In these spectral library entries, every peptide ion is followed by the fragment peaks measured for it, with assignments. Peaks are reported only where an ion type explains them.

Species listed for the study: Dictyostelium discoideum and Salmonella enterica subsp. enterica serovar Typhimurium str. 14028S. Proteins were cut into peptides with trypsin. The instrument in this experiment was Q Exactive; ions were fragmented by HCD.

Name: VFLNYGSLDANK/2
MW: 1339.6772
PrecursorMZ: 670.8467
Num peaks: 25
120.081 97 immonium F
129.102 35 y1-H2O
130.086 5 y1-NH3
136.075 26 immonium Y
147.112 13 y1
219.148 100 a2
228.133 18 LN internal
247.143 92 b2
250.117 5 NY-CO internal
261.156 27 y2
278.111 10 NY internal
332.191 17 y3
360.227 8 b3
373.172 5 GSLD internal
375.199 5 FLN internal
447.219 18 y4
560.298 8 y5
647.330 15 y6
686.337 5 y7-H2O
704.358 53 y7
867.412 42 y8
964.428 13 y9-NH3
981.458 46 y9
1077.508 9 y10-NH3
1094.541 40 y10
Est. probability: 99%

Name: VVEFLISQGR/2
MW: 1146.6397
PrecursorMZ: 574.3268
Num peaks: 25
102.055 10 immonium E
120.081 20 immonium F
171.149 100 a2
173.128 12 IS-CO internal
175.119 23 y1
199.143 66 b2
201.124 14 IS internal
229.118 10 VE internal
232.140 4 y2
249.122 8 EF-CO internal
261.158 8 FL internal
277.117 13 EF internal
328.186 27 b3
360.194 6 y3
372.191 8 EFL-H2O internal
376.185 11 VEF internal
390.200 4 EFL internal
447.228 64 y4
475.249 7 b4
489.266 10 VEFL internal
560.313 72 y5
673.397 52 y6
820.464 60 y7
931.488 9 y8-H2O
949.506 81 y8
Est. probability: 99%

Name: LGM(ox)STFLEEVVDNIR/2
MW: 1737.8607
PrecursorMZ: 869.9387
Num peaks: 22
120.080 38 immonium F
171.112 9 b2
175.118 35 y1
235.074 9 M(ox)S internal
249.121 6 TF internal
254.148 7 b3-CH4SO
274.086 7 GM(ox)S-H2O internal
288.202 10 y2
292.093 8 GM(ox)S internal
318.145 27 b3
336.155 7 STF internal
387.175 7 b4-H2O
402.245 66 y3
517.273 51 y4
616.340 48 y5
715.403 36 y6
844.447 50 y7
956.458 6 y8-NH3
973.492 91 y8
1086.578 100 y9
1233.648 80 y10
1334.670 14 y11
Est. probability: 99%

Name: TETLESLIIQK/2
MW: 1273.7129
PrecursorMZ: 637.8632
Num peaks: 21
101.071 33 immonium Q
129.102 59 y1-H2O
130.086 26 y1-NH3
147.112 43 y1
187.143 38 TL-CO internal
201.122 38 SL internal
203.102 100 a2
215.138 21 TL internal
231.097 84 b2
242.149 12 IQ internal
258.144 27 y2-NH3
275.169 24 y2
314.134 24 b3-H2O
330.165 11 LES internal
332.144 27 b3
388.255 46 y3
501.338 12 y4
701.453 23 y6
830.493 42 y7
943.579 21 y8
1044.632 47 y9
Est. probability: 99%